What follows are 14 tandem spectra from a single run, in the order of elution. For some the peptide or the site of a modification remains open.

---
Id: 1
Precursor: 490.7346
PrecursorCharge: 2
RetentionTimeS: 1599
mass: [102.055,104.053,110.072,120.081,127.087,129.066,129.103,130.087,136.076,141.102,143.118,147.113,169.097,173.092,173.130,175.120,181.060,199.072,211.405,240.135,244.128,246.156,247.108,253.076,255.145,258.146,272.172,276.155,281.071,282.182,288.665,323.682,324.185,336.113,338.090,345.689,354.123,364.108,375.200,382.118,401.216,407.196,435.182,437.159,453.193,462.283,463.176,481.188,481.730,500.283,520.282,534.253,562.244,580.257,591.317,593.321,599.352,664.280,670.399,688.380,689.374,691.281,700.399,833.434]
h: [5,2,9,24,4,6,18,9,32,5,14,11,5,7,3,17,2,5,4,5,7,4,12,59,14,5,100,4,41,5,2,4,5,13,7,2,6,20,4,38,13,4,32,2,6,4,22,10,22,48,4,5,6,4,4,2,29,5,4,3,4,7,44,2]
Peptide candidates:
  C[+39.9949]HTVVEPR (moderate, 75%)
  none of these (very low, 25%)
Annotation:
272.172,y2
253.076,a2
500.283,y4
700.399,y6
281.071,b2
382.118,b3
599.352,y5
481.730,prec-H2O(2+)
463.176,b4-H2O
364.108,b3-H2O
175.120,y1
255.145,y2-NH3
401.216,y3
481.188,b4
110.072,immonium H
691.281,b6-H2O
453.193,a4
562.244,b5-H2O
354.123,a3
102.055,immonium E
580.257,b5

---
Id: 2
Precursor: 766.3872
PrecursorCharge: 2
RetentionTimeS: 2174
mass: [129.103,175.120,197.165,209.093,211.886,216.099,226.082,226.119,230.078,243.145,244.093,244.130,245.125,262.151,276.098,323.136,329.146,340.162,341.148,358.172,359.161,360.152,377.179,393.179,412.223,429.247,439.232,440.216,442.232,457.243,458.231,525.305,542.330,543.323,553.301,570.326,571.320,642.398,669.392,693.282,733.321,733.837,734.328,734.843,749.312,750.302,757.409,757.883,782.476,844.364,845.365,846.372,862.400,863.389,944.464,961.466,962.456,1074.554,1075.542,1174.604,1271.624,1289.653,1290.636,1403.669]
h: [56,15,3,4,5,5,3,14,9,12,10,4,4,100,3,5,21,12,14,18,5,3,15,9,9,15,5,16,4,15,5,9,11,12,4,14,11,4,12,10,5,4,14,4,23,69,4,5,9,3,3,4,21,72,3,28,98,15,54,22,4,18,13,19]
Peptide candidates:
  KNDVIVLGNSN[+0.9840]DSR (low, 45%)
  KNDVLVLGNSN[+0.9840]DSR (low, 45%)
Leucine and isoleucine cannot be told apart here.
Annotation under the best match:
262.151,y2
962.456,y9
863.389,y8
750.302,y7
1075.542,y10
1174.604,y11
329.146,int(NDV)
1403.669,y13
358.172,b3
1289.653,y12
440.216,b4-NH3
429.247,a4
457.243,b4
377.179,y3
175.120,y1
570.326,b5
341.148,b3-NH3
226.119,b2-NH3
340.162,b3-H2O
669.392,b6
243.145,b2
542.330,a5
693.282,y6
782.476,b7
230.078,int(ND)
757.883,prec-NH3(2+)
439.232,b4-H2O
245.125,y2-NH3
442.232,int(NDVI)
846.372,y8-NH3
1271.624,y12-H2O
553.301,b5-NH3
845.365,y8-H2O
360.152,y3-NH3

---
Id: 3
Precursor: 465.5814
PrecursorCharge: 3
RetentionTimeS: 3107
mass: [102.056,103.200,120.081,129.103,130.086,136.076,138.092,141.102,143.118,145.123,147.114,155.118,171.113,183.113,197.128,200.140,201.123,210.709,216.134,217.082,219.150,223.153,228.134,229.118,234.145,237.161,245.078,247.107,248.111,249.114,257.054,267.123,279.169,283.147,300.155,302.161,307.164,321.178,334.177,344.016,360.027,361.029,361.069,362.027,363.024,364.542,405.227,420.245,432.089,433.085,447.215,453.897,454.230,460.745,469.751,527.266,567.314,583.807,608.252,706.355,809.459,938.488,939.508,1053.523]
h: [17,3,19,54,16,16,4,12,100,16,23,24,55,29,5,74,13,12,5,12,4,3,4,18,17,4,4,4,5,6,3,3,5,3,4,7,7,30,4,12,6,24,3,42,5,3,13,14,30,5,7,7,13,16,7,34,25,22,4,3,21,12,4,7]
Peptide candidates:
  NLLDEGGKFVSSK isolated at M+1 (high, 90%)
  N[+0.9840]LLDEGGKFVSSK (very low, 5%)
The extra dalton could be deamidation or an isotope peak.
Share of listed intensity explained: 44% | Backbone bonds with an ion: 9 of 12 | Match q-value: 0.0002
Annotation under the best match:
200.140,a2
129.103,y1-H2O
527.266,y10(2+)
321.178,y3
567.314,y5
147.114,y1
583.807,y11(2+)
809.459,y8
120.081,immonium F
234.145,y2
102.056,immonium E
460.745,y9-H2O(2+)
130.086,y1-NH3
420.245,y4
405.227,y8(2+)
938.488,y9
469.751,y9(2+)
1053.523,y10
216.134,y2-H2O
334.177,int(FVS)
228.134,b2

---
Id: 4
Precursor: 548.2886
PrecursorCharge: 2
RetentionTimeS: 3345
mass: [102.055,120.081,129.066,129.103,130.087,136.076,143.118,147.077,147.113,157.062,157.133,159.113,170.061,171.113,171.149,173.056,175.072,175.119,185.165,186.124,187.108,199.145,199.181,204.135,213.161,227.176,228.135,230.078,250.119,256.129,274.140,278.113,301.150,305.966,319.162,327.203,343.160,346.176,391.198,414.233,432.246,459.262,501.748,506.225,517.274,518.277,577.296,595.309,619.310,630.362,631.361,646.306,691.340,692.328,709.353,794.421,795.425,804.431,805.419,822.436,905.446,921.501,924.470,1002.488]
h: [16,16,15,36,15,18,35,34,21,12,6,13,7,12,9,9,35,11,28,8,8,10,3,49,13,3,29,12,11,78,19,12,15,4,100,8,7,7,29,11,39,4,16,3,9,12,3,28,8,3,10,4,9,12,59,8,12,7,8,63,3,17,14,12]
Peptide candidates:
  SSVLNYLN[+0.9840]GK (very high, 99%)
Share of listed intensity explained: 71% | Backbone bonds with an ion: 8 of 9 | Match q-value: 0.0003
Annotation:
319.162,y3
256.129,b3-H2O
822.436,y7
709.353,y6
204.135,y2
432.246,y4
129.103,y1-H2O
175.072,b2
147.077,a2
391.198,int(LNY)
228.135,int(LN)
595.309,y5
185.165,int(VL-CO)
147.113,y1
274.140,b3
136.076,immonium Y
921.501,y8
301.150,y3-H2O
130.087,y1-NH3
213.161,int(VL)
278.113,int(NY)
692.328,y6-NH3
157.062,b2-H2O
414.233,y4-H2O
250.119,int(NY-CO)
173.056,int(N[+0.9840]G)
187.108,y2-NH3
327.203,int(VLN)
186.124,y2-H2O
506.225,int(NYLN[+0.9840])

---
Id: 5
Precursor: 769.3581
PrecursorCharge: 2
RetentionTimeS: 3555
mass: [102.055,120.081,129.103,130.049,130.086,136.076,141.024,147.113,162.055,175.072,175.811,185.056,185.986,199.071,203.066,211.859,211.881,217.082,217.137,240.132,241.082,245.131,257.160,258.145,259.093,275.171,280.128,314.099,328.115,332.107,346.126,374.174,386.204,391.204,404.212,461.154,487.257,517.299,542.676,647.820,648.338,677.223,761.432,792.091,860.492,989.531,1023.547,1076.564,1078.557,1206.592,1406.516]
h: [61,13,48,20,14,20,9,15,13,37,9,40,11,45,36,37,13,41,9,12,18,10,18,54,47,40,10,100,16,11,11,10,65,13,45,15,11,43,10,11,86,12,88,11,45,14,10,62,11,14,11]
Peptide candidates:
  DSEESEVIMLEQK isolated at M+1 (very high, 99%)
Share of listed intensity explained: 82% | Backbone bonds with an ion: 11 of 12 | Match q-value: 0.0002
Annotation:
314.099,b3-H2O
761.432,y6
648.338,y5
386.204,y3-H2O
1076.564,y9
102.055,immonium E
258.145,y2-NH3
129.103,y1-H2O
259.093,int(EE)
199.071,int(SE-H2O)
404.212,y3
860.492,y7
517.299,y4
217.082,int(SE)
275.171,y2
185.056,b2-H2O
175.072,a2
203.066,b2
241.082,int(EE-H2O)
257.160,y2-H2O
328.115,int(SEE-H2O)
147.113,y1
461.154,b4
989.531,y8
130.086,y1-NH3
677.223,b6
332.107,b3
346.126,int(SEE)
487.257,int(IMLE)
374.174,int(MLE)
245.131,int(IM)
217.137,int(IM-CO)

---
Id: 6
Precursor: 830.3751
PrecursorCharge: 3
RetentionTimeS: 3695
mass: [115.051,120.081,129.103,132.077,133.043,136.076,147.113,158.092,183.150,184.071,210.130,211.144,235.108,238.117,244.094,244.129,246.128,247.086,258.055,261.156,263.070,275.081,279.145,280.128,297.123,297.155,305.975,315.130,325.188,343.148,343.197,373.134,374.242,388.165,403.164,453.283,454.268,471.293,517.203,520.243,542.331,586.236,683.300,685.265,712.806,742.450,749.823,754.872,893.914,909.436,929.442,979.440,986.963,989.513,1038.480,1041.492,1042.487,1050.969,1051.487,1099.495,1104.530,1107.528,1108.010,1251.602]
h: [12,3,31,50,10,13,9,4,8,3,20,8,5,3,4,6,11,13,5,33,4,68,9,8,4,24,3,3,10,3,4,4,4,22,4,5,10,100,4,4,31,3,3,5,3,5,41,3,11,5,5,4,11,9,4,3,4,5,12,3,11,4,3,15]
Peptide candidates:
  NC[+57.0215]IENAYDEKFDC[+57.0215]SSIAPLNK isolated at M+1 (high, 90%)
  NC[+57.0215]IEN[+0.9840]AYDEKFDC[+57.0215]SSIAPLNK (very low, 5%)
The extra dalton could be deamidation or an isotope peak.
Share of listed intensity explained: 65% | Backbone bonds with an ion: 15 of 20 | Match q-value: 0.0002
Annotation under the best match:
471.293,y4
275.081,b2
261.156,y2
129.103,y1-H2O
542.331,y5
388.165,b3
1251.602,y11
136.076,immonium Y
247.086,a2
893.914,y15(2+)
1104.530,y10
325.188,int(PLN)
133.043,immonium C(cam)
454.268,y4-NH3
147.113,y1
989.513,y9
183.150,int(PL-CO)
211.144,int(PL)
244.129,y2-NH3
1050.969,y18(2+)
742.450,y7
258.055,b2-NH3
453.283,y4-H2O
685.265,b6-NH3
929.442,y16(2+)
235.108,int(AY)
517.203,b4
1042.487,y18-NH3(2+)
374.242,y3
520.243,int(DEKF)
403.164,int(C[+57.0215]IE)
244.094,int(EN)
1107.528,y19(2+)
754.872,y13(2+)
120.081,immonium F
315.130,int(ENA)

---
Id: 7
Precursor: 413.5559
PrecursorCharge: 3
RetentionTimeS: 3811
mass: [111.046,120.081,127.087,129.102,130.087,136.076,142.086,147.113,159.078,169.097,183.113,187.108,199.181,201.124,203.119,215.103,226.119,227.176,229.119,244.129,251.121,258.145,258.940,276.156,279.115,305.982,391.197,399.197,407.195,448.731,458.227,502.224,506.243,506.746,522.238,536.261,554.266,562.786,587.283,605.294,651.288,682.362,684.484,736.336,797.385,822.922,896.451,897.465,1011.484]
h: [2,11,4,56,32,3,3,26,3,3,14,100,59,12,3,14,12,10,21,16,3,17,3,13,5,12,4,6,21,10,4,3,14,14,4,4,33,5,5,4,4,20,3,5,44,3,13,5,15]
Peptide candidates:
  LLDVDKFMEK isolated at M+1 (very high, 99%)
Share of listed intensity explained: 86% | Backbone bonds with an ion: 9 of 9 | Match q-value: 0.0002
Annotation:
187.108,int(DV-CO)
199.181,a2
129.102,y1-H2O
797.385,y6
554.266,y4
130.087,y1-NH3
147.113,y1
407.195,y3
229.119,int(LD)
682.362,y5
258.145,y2-H2O
244.129,int(DK)
1011.484,y8
215.103,int(DV)
506.746,y8(2+) 13C
506.243,y8(2+)
896.451,y7
276.156,y2
201.124,int(LD-CO)
120.081,immonium F
448.731,y7(2+)
227.176,b2
399.197,y6(2+)
279.115,int(FM)
562.786,y9(2+)
522.238,int(DKFM)
458.227,int(DVDK)
391.197,int(DKF)
251.121,int(FM-CO)

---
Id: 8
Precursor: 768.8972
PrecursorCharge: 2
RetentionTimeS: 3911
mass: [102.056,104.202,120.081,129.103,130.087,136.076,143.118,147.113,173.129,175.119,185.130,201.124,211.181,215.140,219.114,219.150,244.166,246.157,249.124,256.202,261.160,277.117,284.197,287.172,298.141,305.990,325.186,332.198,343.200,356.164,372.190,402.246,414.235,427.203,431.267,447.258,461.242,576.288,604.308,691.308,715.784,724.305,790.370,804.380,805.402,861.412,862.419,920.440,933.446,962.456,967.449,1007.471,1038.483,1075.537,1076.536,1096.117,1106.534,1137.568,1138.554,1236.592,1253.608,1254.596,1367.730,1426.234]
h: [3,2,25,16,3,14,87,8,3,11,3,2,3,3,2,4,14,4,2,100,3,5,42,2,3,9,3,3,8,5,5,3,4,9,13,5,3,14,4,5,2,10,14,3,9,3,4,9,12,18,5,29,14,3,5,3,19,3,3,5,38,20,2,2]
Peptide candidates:
  LAFEITAGESDQVR isolated at M+1 (high, 85%)
  none of these (very low, 15%)
Share of listed intensity explained: 15% | Backbone bonds with an ion: 9 of 13 | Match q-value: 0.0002
Annotation:
120.081,immonium F
962.456,y9
790.370,y7
175.119,y1
1076.536,y10 13C
604.308,y5
862.419,y8 13C
861.412,y8
461.242,b4
1075.537,y10
332.198,b3
102.056,immonium E
402.246,y3
185.130,b2

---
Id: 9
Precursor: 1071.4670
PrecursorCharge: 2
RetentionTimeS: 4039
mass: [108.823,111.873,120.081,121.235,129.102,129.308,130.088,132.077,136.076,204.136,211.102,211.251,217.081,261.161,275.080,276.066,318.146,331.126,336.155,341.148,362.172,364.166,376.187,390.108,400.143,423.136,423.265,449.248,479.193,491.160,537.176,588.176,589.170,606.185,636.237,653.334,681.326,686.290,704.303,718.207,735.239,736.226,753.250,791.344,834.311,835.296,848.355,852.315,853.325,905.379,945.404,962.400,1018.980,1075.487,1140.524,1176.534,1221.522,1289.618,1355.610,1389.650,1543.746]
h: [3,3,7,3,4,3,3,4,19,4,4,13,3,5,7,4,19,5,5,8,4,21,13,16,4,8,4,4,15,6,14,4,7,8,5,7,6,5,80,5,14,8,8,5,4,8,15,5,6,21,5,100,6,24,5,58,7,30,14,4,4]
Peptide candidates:
  SENC[+57.0215]DFVITIGGGSPQDC[+57.0215]GK isolated at M+1 (very high, 99%)
Share of listed intensity explained: 75% | Backbone bonds with an ion: 16 of 19 | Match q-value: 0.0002
Annotation:
962.400,y10
704.303,y6
1176.534,y12
1289.618,y13
1075.487,y11
364.166,y3
905.379,y9
390.108,int(NC[+57.0215]D)
479.193,y4
848.355,y8
735.239,b6-H2O
537.176,int(NC[+57.0215]DF)
606.185,b5
835.296,b7-NH3
423.136,int(C[+57.0215]DF)
736.226,b6-NH3
341.148,int(PQD)
753.250,b6
275.080,int(NC[+57.0215])
120.081,immonium F
853.325,b7 13C
491.160,b4
791.344,y7
686.290,y6-H2O
331.126,b3
852.315,b7
276.066,int(C[+57.0215]D)
588.176,b5-H2O
129.102,y1-H2O
834.311,b7-H2O
204.136,y2
362.172,int(DFV)
130.088,y1-NH3
217.081,b2

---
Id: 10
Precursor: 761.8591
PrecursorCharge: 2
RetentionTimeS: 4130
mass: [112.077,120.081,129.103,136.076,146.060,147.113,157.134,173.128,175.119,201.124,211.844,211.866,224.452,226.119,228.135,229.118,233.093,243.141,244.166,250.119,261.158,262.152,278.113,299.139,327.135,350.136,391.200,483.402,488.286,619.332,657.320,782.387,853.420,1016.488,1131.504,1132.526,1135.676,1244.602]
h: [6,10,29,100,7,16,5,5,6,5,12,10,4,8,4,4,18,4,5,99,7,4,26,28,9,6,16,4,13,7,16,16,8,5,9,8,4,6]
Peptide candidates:
  NYIDYAYMNLNK isolated at M+1 (very high, 99%)
Share of listed intensity explained: 68% | Backbone bonds with an ion: 9 of 11 | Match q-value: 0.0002
Annotation:
136.076,immonium Y
250.119,a2
129.103,y1-H2O
278.113,b2
782.387,y6
391.200,b3
147.113,y1
488.286,y4
1131.504,y9
853.420,y7
619.332,y5
261.158,y2
1244.602,y10
350.136,int(DYA)
201.124,int(ID-CO)
1016.488,y8
229.118,int(ID)
228.135,int(NL)

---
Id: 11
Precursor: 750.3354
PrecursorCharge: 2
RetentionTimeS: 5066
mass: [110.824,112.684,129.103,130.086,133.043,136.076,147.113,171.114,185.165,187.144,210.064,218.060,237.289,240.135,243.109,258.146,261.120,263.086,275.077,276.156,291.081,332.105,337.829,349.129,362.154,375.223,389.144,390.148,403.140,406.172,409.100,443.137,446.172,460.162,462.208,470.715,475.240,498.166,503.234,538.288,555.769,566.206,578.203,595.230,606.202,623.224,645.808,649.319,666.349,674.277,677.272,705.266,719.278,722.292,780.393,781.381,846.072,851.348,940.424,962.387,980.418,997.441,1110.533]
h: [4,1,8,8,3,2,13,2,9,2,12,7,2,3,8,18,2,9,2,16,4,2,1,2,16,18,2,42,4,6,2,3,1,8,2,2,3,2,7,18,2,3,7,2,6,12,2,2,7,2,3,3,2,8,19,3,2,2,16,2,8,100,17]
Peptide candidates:
  C[+39.9949]FVIGC[+57.0215]NQYVEK (moderate, 75%)
  none of these (very low, 25%)
Annotation:
997.441,y8
390.148,b3
780.393,y6
375.223,y3
538.288,y4
258.146,y2-H2O
1110.533,y9
362.154,a3
276.156,y2
940.424,y7
147.113,y1
263.086,a2
129.103,y1-H2O
130.086,y1-NH3
460.162,int(GC[+57.0215]NQ)
980.418,y8-NH3
243.109,int(NQ)
503.234,b4
218.060,int(GC[+57.0215])
666.349,y5
406.172,int(NQY)
403.140,int(C[+57.0215]NQ)
291.081,b2
133.043,immonium C(cam)
566.206,int(C[+57.0215]NQY)
475.240,a4
555.769,y9(2+)
962.387,b8
649.319,y5-NH3
470.715,y7(2+)
332.105,int(GC[+57.0215]N)
136.076,immonium Y
171.114,int(IG)
462.208,y7-NH3(2+)

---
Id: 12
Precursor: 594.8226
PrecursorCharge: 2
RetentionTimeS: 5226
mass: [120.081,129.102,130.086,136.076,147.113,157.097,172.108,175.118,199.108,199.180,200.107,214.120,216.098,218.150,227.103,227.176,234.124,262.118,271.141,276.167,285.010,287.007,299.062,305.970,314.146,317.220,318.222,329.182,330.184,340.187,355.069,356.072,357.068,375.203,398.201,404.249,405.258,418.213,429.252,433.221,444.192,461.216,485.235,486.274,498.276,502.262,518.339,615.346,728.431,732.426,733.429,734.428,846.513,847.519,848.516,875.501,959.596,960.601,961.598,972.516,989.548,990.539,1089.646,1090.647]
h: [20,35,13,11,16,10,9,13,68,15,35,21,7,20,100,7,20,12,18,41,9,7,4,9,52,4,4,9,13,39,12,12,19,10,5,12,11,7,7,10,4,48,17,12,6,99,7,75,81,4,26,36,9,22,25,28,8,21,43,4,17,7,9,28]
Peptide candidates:
  [+43.0058]-GVNFIIPETR (high, 85%)
  none of these (very low, 15%)
Share of listed intensity explained: 42% | Backbone bonds with an ion: 7 of 9 | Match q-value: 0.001
Annotation:
502.262,y4
728.431,y6
615.346,y5
314.146,b3
461.216,b4
276.167,y2
340.187,int(IPE)
875.501,y7
120.081,immonium F
989.548,y8
485.235,y4-NH3
175.118,y1
486.274,y8-H2O(2+)
375.203,int(NFI)
433.221,a4
172.108,a2
429.252,y7-H2O(2+)
444.192,b4-NH3
972.516,y8-NH3

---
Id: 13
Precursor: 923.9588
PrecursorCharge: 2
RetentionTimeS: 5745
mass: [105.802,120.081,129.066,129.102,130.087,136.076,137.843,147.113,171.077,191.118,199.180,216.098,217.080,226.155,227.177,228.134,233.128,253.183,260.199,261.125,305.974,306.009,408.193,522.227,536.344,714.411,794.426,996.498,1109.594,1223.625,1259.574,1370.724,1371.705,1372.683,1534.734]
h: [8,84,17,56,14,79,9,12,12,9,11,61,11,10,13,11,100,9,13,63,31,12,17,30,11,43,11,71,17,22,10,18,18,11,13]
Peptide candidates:
  TNPYFNLAMEEYLLK isolated at M+1 (very high, 99%)
Share of listed intensity explained: 73% | Backbone bonds with an ion: 9 of 14 | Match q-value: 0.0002
Annotation:
233.128,int(PY-CO)
120.081,immonium F
136.076,immonium Y
996.498,y8
261.125,int(PY)
216.098,b2
129.102,y1-H2O
1223.625,y10
1370.724,y11
408.193,int(PYF)
1109.594,y9
130.087,y1-NH3
227.177,int(LL)
260.199,y2
147.113,y1
536.344,y4
794.426,y6
228.134,int(NL)
199.180,int(LL-CO)

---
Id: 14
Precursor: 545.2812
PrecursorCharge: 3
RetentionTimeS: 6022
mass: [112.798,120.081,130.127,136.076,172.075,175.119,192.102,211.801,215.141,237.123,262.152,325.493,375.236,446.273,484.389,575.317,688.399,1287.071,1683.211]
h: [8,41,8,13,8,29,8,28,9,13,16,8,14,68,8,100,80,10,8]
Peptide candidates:
  YTFFTDAVLEAISR isolated at M+1 (high, 90%)
Share of listed intensity explained: 79% | Backbone bonds with an ion: 6 of 13 | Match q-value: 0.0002
Annotation:
575.317,y5
688.399,y6
446.273,y4
120.081,immonium F
175.119,y1
262.152,y2
375.236,y3
136.076,immonium Y
237.123,a2

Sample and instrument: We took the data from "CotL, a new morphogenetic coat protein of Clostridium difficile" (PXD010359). organism=Clostridioides difficile 630. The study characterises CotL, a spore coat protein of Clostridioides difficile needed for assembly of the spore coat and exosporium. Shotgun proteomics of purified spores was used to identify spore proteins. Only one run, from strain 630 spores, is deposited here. Sample details: strain: 630; material: spores; extract: total spore proteins, urea 8 M. The peptides come from proteins digested with trypsin. Acquired on Q Exactive HF with HCD.